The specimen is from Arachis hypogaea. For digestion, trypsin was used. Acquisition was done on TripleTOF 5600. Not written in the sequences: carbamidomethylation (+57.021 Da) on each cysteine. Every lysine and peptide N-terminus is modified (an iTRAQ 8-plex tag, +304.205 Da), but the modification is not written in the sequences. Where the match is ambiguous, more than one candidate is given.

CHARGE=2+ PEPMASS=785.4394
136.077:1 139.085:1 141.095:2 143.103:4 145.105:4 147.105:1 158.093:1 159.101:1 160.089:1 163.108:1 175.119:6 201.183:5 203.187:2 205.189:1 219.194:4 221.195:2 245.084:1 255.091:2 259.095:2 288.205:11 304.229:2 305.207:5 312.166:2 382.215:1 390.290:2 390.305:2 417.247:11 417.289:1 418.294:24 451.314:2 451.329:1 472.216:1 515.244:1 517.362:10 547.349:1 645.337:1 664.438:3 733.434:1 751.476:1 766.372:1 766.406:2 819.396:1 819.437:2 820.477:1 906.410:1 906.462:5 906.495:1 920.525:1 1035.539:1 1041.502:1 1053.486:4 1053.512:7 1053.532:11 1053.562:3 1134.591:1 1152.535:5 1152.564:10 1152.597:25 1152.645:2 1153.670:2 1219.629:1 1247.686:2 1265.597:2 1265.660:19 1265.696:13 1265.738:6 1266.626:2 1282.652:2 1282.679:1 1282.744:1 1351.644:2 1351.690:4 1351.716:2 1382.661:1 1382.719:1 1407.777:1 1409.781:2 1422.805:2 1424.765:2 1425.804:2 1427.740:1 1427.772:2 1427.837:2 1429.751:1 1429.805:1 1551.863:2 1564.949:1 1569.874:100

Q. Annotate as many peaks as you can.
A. y1+ (175.119) | y2+ (288.205) | y3+ (417.247) | y7+ (819.437) | y8+ (906.462) | y9+ (1053.512) | y10+ (1152.597) | b1+ (418.294) | b2+ (517.362) | b3+ (664.438) | b4+ (751.476) | b9+ (1282.679) | y1-NH3+ (158.093) | y4-NH3+ (515.244) | y10-H2O+ (1134.591) | b5-H2O+ (820.477) | a1+ (390.305)

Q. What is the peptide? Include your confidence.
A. LVFSSSLDELR
Conf.: confident, 99%

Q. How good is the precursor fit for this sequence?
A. The deviation from the calculated m/z of 785.4431 is -4.7 ppm.